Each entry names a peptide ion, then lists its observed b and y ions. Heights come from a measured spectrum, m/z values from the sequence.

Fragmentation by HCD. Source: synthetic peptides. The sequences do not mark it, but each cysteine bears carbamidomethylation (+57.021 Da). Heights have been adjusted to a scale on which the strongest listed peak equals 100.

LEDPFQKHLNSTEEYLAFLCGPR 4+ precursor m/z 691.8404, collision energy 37
m/z 175.119, Int. 14 "y1"
m/z 243.134, Int. 23 "b2"
m/z 245.116, Int. 5 "y4++"
m/z 272.172, Int. 12 "y2"
m/z 301.658, Int. 12 "y5++"
m/z 329.193, Int. 32 "y3"
m/z 358.161, Int. 24 "b3"
m/z 489.224, Int. 100 "y4"
m/z 602.308, Int. 87 "y5"
m/z 655.330, Int. 7 "b11++"
m/z 705.854, Int. 6 "b12++"
m/z 749.376, Int. 88 "y6"
m/z 759.379, Int. 7 "b19+++"
m/z 770.376, Int. 17 "b13++"
m/z 820.413, Int. 91 "y7"
m/z 834.897, Int. 50 "b14++"
m/z 916.429, Int. 22 "b15++"
m/z 933.497, Int. 19 "y8"
m/z 1108.579, Int. 10 "b9"
m/z 1222.621, Int. 9 "b10"

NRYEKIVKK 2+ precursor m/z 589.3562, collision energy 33
m/z 147.113, Int. 41 "y1"
m/z 271.151, Int. 7 "b2"
m/z 275.208, Int. 42 "y2"
m/z 374.276, Int. 15 "y3"
m/z 402.722, Int. 12 "b6++"
m/z 452.256, Int. 18 "b7++"
m/z 516.303, Int. 69 "b8++"
m/z 563.257, Int. 19 "b4"
m/z 615.455, Int. 5 "y5"
m/z 691.352, Int. 49 "b5"
m/z 804.436, Int. 55 "b6"
m/z 903.505, Int. 100 "b7"
m/z 907.561, Int. 6 "y7"
m/z 1031.600, Int. 29 "b8"

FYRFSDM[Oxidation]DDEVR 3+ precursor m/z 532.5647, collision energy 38
m/z 175.119, Int. 60 "y1"
m/z 234.124, Int. 1 "b3++"
m/z 274.187, Int. 100 "y2"
m/z 311.139, Int. 5 "b2"
m/z 390.663, Int. 2 "y6++"
m/z 403.230, Int. 66 "y3"
m/z 408.687, Int. 5 "b6++"
m/z 467.240, Int. 25 "b3"
m/z 518.257, Int. 65 "y4"
m/z 565.227, Int. 5 "y9++"
m/z 614.309, Int. 6 "b4"
m/z 633.284, Int. 67 "y5"
m/z 643.278, Int. 20 "y10++"
m/z 701.341, Int. 9 "b5"
m/z 724.809, Int. 9 "y11++"
m/z 780.319, Int. 5 "y6"
m/z 816.367, Int. 78 "b6"
m/z 895.346, Int. 2 "y7"
m/z 963.403, Int. 1 "b7"
m/z 982.378, Int. 10 "y8"
m/z 1129.447, Int. 2 "y9"

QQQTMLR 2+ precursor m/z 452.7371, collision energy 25
m/z 175.119, Int. 29 "y1"
m/z 257.124, Int. 18 "b2"
m/z 288.203, Int. 62 "y2"
m/z 324.679, Int. 16 "y5++"
m/z 419.243, Int. 56 "y3"
m/z 520.291, Int. 87 "y4"
m/z 648.350, Int. 100 "y5"
m/z 776.408, Int. 7 "y6"

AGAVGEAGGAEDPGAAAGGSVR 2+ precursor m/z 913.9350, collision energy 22
m/z 129.066, Int. 1 "b2"
m/z 175.119, Int. 8 "y1"
m/z 200.103, Int. 9 "b3"
m/z 274.187, Int. 3 "y2"
m/z 299.171, Int. 17 "b4"
m/z 356.193, Int. 7 "b5"
m/z 361.219, Int. 4 "y3"
m/z 418.241, Int. 6 "y4"
m/z 475.262, Int. 24 "y5"
m/z 479.241, Int. 1 "y11++"
m/z 485.235, Int. 28 "b6"
m/z 546.299, Int. 21 "y6"
m/z 556.273, Int. 37 "b7"
m/z 613.294, Int. 22 "b8"
m/z 617.337, Int. 19 "y7"
m/z 636.302, Int. 1 "y15++"
m/z 670.315, Int. 9 "b9"
m/z 671.821, Int. 3 "y16++"
m/z 688.374, Int. 3 "y8"
m/z 736.342, Int. 4 "y17++"
m/z 741.353, Int. 23 "b10"
m/z 745.395, Int. 4 "y9"
m/z 764.853, Int. 28 "y18++"
m/z 814.387, Int. 22 "y19++"
m/z 842.448, Int. 100 "y10"
m/z 849.906, Int. 8 "y20++"
m/z 870.395, Int. 21 "b11"
m/z 878.416, Int. 3 "y21++"
m/z 957.475, Int. 32 "y11"
m/z 985.422, Int. 48 "b12"
m/z 1082.475, Int. 1 "b13"
m/z 1086.517, Int. 28 "y12"
m/z 1139.496, Int. 2 "b14"
m/z 1157.555, Int. 13 "y13"
m/z 1210.533, Int. 7 "b15"
m/z 1214.576, Int. 19 "y14"
m/z 1271.597, Int. 48 "y15"
m/z 1281.571, Int. 6 "b16"
m/z 1342.635, Int. 27 "y16"
m/z 1352.608, Int. 6 "b17"
m/z 1409.629, Int. 1 "b18"
m/z 1466.651, Int. 1 "b19"
m/z 1471.677, Int. 5 "y17"
m/z 1528.699, Int. 14 "y18"
m/z 1553.683, Int. 1 "b20"
m/z 1652.751, Int. 2 "b21"

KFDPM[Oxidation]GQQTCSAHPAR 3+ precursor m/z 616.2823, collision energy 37
m/z 175.119, Int. 28 "y1"
m/z 240.638, Int. 10 "y4++"
m/z 246.156, Int. 4 "y2"
m/z 276.171, Int. 5 "b2"
m/z 318.147, Int. 6 "b5++"
m/z 343.209, Int. 100 "y3"
m/z 391.198, Int. 41 "b3"
m/z 399.687, Int. 5 "y7++"
m/z 410.687, Int. 3 "b7++"
m/z 450.211, Int. 4 "y8++"
m/z 480.268, Int. 36 "y4"
m/z 488.250, Int. 6 "b4"
m/z 514.241, Int. 3 "y9++"
m/z 525.240, Int. 4 "b9++"
m/z 551.305, Int. 23 "y5"
m/z 606.781, Int. 6 "y11++"
m/z 635.286, Int. 12 "b5"
m/z 638.337, Int. 48 "y6"
m/z 692.307, Int. 5 "b6"
m/z 728.825, Int. 7 "y13++"
m/z 798.368, Int. 42 "y7"
m/z 820.366, Int. 11 "b7"
m/z 899.415, Int. 34 "y8"
m/z 1027.474, Int. 17 "y9"
m/z 1212.554, Int. 11 "y11"

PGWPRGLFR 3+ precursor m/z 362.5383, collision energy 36
m/z 155.081, Int. 11 "b2"
m/z 175.119, Int. 100 "y1"
m/z 322.187, Int. 13 "y2"
m/z 324.701, Int. 2 "y5++"
m/z 373.227, Int. 48 "y6++"
m/z 435.271, Int. 6 "y3"
m/z 466.267, Int. 12 "y7++"
m/z 492.293, Int. 53 "y4"
m/z 494.777, Int. 70 "y8++"
m/z 745.447, Int. 2 "y6"

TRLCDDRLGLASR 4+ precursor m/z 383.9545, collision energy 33
m/z 129.582, Int. 2 "b2++"
m/z 167.098, Int. 4 "y3++"
m/z 175.119, Int. 56 "y1"
m/z 186.124, Int. 2 "b3++"
m/z 258.156, Int. 45 "b2"
m/z 262.151, Int. 64 "y2"
m/z 306.480, Int. 1 "b7+++"
m/z 333.188, Int. 100 "y3"
m/z 371.240, Int. 17 "b3"
m/z 386.743, Int. 35 "y7++"
m/z 444.257, Int. 70 "y8++"
m/z 446.272, Int. 7 "y4"
m/z 459.217, Int. 46 "b7++"
m/z 477.921, Int. 20 "y12+++"
m/z 501.770, Int. 60 "y9++"
m/z 503.294, Int. 22 "y5"
m/z 515.759, Int. 9 "b8++"
m/z 531.271, Int. 10 "b4"
m/z 544.269, Int. 62 "b9++"
m/z 581.785, Int. 25 "y10++"
m/z 600.811, Int. 7 "b10++"
m/z 616.378, Int. 14 "y6"
m/z 638.327, Int. 6 "y11++"
m/z 646.298, Int. 20 "b5"
m/z 761.325, Int. 10 "b6"

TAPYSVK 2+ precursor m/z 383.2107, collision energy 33
m/z 147.113, Int. 33 "y1"
m/z 173.092, Int. 50 "b2"
m/z 246.181, Int. 15 "y2"
m/z 297.168, Int. 85 "y5++"
m/z 333.213, Int. 58 "y3"
m/z 496.277, Int. 56 "y4"
m/z 593.329, Int. 100 "y5"
m/z 664.366, Int. 4 "y6"

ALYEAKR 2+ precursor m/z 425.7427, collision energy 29
m/z 175.119, Int. 27 "y1"
m/z 185.128, Int. 8 "b2"
m/z 333.682, Int. 34 "y5++"
m/z 374.251, Int. 27 "y3"
m/z 390.224, Int. 23 "y6++"
m/z 503.294, Int. 47 "y4"
m/z 666.357, Int. 100 "y5"

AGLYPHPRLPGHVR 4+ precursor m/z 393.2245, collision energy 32
m/z 129.066, Int. 5 "b2"
m/z 175.119, Int. 17 "y1"
m/z 206.127, Int. 1 "y3++"
m/z 242.150, Int. 2 "b3"
m/z 274.187, Int. 2 "y2"
m/z 283.164, Int. 1 "y5++"
m/z 356.877, Int. 14 "y9+++"
m/z 389.228, Int. 9 "y10+++"
m/z 411.246, Int. 1 "y3"
m/z 417.756, Int. 2 "y7++"
m/z 443.583, Int. 1 "y11+++"
m/z 446.743, Int. 2 "b8++"
m/z 466.283, Int. 100 "y8++"
m/z 468.268, Int. 2 "y4"
m/z 534.812, Int. 29 "y9++"
m/z 565.320, Int. 9 "y5"
m/z 583.339, Int. 86 "y10++"
m/z 664.870, Int. 20 "y11++"
m/z 678.405, Int. 6 "y6"
m/z 892.479, Int. 1 "b8"
m/z 931.558, Int. 1 "y8"